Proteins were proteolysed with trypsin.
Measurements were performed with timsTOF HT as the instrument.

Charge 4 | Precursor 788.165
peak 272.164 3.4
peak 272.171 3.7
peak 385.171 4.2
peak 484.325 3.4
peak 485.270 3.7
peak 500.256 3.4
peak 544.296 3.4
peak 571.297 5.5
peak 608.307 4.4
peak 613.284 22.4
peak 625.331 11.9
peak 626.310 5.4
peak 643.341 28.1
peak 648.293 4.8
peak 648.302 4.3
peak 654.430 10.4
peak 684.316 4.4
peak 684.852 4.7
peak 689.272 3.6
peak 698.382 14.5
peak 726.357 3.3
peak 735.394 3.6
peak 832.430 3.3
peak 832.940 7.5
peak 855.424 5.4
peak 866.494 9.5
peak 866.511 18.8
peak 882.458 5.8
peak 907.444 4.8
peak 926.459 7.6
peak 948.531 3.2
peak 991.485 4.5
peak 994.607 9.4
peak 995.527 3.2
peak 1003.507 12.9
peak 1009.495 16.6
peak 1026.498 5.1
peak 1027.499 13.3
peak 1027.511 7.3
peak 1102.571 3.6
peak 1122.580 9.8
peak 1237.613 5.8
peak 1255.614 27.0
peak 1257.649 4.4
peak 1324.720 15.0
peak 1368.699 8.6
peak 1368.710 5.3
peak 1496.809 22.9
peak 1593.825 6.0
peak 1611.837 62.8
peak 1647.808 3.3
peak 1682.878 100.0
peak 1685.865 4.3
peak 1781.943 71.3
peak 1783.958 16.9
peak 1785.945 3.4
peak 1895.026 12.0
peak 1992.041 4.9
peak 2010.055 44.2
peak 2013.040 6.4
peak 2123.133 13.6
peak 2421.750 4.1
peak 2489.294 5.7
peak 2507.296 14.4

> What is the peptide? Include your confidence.
VGINTSAPDATLDIVAN[Deamidated]TADNTKPDGLLVPR (very high, 98%)

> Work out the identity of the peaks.
272.17 = y2; 484.33 = y4; 654.43 = y6; 866.51 = y8; 994.61 = y9; 1324.72 = y12; 698.38 = y13^2; 1496.81 = y14; 1611.84 = y15; 1682.88 = y16; 1781.94 = y17; 1895.03 = y18; 2010.06 = y19; 2123.13 = y20; 2507.30 = y24; 485.27 = b5; 643.34 = b7; 855.42 = b9; 926.46 = b10; 1027.51 = b11; 1255.61 = b13; 1368.70 = b14; 1593.83 = y15-H2O; 832.94 = y16-H2O^2; 1992.04 = y19-H2O; 2489.29 = y24-H2O; 625.33 = b7-H2O; 626.31 = b7-NH3; 1009.50 = b11-H2O; 1122.58 = b12-H2O; 1237.61 = b13-H2O; 385.17 = int PDAT; 613.28 = int PDATLD

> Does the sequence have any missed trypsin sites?
The peptide contains none.